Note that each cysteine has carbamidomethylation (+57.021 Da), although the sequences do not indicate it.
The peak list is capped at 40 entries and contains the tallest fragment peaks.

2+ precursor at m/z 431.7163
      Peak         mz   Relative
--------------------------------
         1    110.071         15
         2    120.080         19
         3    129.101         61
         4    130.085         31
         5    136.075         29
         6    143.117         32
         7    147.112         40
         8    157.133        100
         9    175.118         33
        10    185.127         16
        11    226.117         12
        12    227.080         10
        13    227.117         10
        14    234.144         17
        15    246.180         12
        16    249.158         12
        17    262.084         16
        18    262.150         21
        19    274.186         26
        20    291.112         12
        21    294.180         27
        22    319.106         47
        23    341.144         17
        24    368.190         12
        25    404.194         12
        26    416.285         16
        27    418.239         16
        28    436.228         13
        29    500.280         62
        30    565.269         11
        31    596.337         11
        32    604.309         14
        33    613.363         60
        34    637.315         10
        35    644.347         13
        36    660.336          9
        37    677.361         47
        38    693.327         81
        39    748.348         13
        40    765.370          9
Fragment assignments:
147.112  y_1
294.180  y_2
637.315  y_5
765.370  y_6
226.117  b_2
341.144  b_3
129.101  y_1-H2O
130.085  y_1-NH3
748.348  y_6-NH3
120.080  imm F
Top candidate: PQDVEFK, 98%
Modified residues: none; Formula: C39H59N9O13; Calculated monoisotopic mass: 861.4232 Da; Intensity explained: 23%; Bond coverage: 5 of 6; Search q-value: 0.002; Observed mass: 861.418 Da; Peptide ends: one end was not made by the enzyme; Order not fixed by the main ion series: V4-E5

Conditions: Proteins were cut into peptides with trypsin. Mass spectrometer Orbitrap Fusion Lumos, fragmentation HCD.